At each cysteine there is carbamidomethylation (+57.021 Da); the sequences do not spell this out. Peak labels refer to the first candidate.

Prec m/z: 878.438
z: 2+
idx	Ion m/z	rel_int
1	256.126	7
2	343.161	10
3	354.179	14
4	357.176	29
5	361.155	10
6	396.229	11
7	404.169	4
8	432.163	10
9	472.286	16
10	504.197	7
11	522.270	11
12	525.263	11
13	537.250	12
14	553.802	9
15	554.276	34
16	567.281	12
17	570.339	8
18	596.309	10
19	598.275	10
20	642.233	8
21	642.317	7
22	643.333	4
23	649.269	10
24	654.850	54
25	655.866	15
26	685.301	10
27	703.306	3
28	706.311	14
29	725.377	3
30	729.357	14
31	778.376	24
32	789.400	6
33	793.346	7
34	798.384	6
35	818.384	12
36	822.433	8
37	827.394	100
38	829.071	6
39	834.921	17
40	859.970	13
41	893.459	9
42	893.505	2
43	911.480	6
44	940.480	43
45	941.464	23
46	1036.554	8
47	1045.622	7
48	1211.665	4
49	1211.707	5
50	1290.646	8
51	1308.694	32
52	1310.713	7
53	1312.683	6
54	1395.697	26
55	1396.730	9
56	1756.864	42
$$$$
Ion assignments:
343.161 → int. SPSA
361.155 → b3
537.250 → y5-NH3
554.276 → y5
654.850 → y12^2
685.301 → b7-H2O
703.306 → b7
778.376 → y14^2
798.384 → b8-H2O
827.394 → y7
834.921 → y15^2
911.480 → b9-H2O
940.480 → y8
1036.554 → y9-NH3
1308.694 → y12
1395.697 → y13
Candidates, best first:
- SICSPSALICLGQHGR	very strong
Modified residues: only the fixed ones
Theoretical neutral mass: 1754.8556 Da
Intensity explained: 49%
From protein: Adam6 protein (Adam6a, Q32NZ3)
Species: Mus musculus

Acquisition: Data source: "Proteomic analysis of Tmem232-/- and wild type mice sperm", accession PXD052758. Organism: Mus musculus. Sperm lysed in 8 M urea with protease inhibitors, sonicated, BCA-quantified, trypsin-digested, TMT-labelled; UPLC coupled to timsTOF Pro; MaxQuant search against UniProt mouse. The sample: material: sperm from caudal epididymis; time: 8 weeks old; multiplexed genotypes: Tmem232 knockout and wild type. The proteins were cleaved with trypsin. Instrument for these spectra: timsTOF Pro. Multiply charged fragments may be listed at their singly charged m/z, since the data were charge-deconvoluted.